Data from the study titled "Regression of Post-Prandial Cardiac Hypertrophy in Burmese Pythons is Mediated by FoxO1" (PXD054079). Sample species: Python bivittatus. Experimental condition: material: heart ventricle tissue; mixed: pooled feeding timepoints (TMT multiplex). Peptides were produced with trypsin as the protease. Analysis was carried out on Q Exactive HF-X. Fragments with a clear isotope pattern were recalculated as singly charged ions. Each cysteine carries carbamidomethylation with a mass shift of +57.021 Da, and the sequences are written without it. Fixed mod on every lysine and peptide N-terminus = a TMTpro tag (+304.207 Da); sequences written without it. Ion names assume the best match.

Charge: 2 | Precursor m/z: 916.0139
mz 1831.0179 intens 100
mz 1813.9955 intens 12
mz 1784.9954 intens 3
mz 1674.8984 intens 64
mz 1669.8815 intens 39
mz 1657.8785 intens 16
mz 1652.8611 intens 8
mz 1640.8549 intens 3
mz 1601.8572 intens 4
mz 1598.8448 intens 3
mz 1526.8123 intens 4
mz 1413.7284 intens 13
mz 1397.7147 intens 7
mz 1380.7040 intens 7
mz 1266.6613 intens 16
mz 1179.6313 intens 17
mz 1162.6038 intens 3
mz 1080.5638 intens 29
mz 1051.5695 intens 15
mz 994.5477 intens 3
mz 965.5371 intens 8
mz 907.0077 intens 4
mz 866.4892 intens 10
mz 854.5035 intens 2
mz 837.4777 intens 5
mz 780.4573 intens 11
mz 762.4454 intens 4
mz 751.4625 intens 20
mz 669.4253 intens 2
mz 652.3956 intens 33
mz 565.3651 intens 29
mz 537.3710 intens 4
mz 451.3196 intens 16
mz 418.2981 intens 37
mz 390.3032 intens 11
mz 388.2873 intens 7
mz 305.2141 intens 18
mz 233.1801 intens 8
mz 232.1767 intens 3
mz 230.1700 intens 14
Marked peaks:
y1: 451.32
y4: 751.46
y5: 866.49
y6: 994.55
y7: 1051.57
y10: 1413.73
b1: 418.30
b2: 565.37
b3: 652.40
b4: 780.46
b5: 837.48
b6: 965.54
b7: 1080.56
b8: 1179.63
b9: 1266.66
b10: 1380.70
b4-H2O: 762.45
b8-NH3: 1162.60
a1: 390.30
a2: 537.37
precursor-H2O(2+): 907.01
precursor: 1831.02
whole tag: 305.21
Matches:
1) LFSQGQDVSNK | 0.99
PTMs: only the fixed ones
Chemical formula: C68[13C]14H133N17[15N]4O25
Precursor mass error: -0.0 ppm
Intensity explained: 68%
Bond coverage: 10 of 10
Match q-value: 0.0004
Protein match: Afadin (AFDN, A0A9F3QVP2)
Location: 1469-1479
Precursor neutral mass: 1830.013 Da